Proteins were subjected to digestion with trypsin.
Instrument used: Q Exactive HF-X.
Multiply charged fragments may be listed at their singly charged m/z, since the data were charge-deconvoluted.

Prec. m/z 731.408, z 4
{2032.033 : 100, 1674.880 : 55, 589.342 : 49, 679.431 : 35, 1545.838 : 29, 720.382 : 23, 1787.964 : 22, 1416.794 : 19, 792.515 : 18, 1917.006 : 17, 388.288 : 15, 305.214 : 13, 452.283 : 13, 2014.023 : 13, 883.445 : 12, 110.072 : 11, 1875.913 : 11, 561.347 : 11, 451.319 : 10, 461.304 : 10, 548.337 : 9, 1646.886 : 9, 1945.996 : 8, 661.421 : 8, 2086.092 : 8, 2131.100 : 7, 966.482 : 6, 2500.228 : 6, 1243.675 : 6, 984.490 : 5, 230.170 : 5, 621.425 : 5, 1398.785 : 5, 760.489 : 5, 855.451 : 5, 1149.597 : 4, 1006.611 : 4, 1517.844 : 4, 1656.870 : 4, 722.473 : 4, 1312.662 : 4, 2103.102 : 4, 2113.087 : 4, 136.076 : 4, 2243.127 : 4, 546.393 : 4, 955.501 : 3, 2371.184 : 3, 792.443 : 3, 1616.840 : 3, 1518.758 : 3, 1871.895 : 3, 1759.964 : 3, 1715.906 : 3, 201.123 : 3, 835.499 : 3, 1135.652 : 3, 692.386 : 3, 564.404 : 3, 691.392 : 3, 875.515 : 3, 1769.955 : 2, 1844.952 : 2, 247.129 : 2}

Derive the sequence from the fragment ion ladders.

Since the precursor at m/z 731.408 has charge 4+, its neutral mass is 2921.603 Da.

Series: y; read from: C-terminus; start: water plus a proton (19.018):
y2 247.129: +228.111 = maybe D + L/I, or E + V, or M + P; order not shown
y3 679.431: +432.302 = K(+304.21)
y4 792.515: +113.084 = L/I
y6 1006.611: +214.096 = maybe D + V; order not shown
y7 1135.652: +129.041 = E
Gap between the last y ion and the whole peptide (MH+): 1786.96 = an open gap

b ladder (N-terminus first), start = proton (1.007):
b1 452.283: +451.276 = F with the terminal +304.21
b2 589.342: +137.059 = H
b3 720.382: +131.040 = M
b4 883.445: +163.063 = Y
b5 984.490: +101.045 = T
b6 1416.794: +432.304 = K(+304.21)
b7 1545.838: +129.044 = E
b8 1674.880: +129.042 = E
b9 1787.964: +113.084 = L/I
b10 1917.006: +129.042 = E
b11 2032.033: +115.027 = D
b12 2131.100: +99.067 = V

Partial sequence: [TMTpro]-FHMYTK[TMTpro]EELEDVLK[TMTpro]<gap 228.111>. Mass does not tell L from I, so L stands for either.

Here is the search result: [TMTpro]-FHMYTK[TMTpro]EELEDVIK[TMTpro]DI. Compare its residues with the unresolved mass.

DI accounts for the 228.111 gap (calc. 228.111).
Calculated mass 2921.603 Da; observed 2921.603 Da.

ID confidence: almost certain, 99%
Annotated peaks: 247.129 y2; 679.431 y3; 792.515 y4; 1006.611 y6; 1135.652 y7; 452.283 b1; 589.342 b2; 720.382 b3; 883.445 b4; 984.490 b5; 1416.794 b6; 1545.838 b7; 1674.880 b8; 1787.964 b9; 1917.006 b10; 2032.033 b11; 2131.100 b12; 661.421 y3-18; 966.482 b5-18; 1398.785 b6-18; 1656.870 b8-18; 1769.955 b9-18; 2014.023 b11-18; 2113.087 b12-18; 561.347 a2; 692.386 a3; 855.451 a4; 1517.844 a7; 1646.886 a8; 1759.964 a9; 2103.102 a12; 546.393 int IK[TMTpro]; 548.337 int K[TMTpro]D; 691.392 int K[TMTpro]EE; 760.489 int DVIK[TMTpro]; 792.443 int TK[TMTpro]EE; 110.072 Imm-H; 136.076 Imm-Y; 305.214 intact tag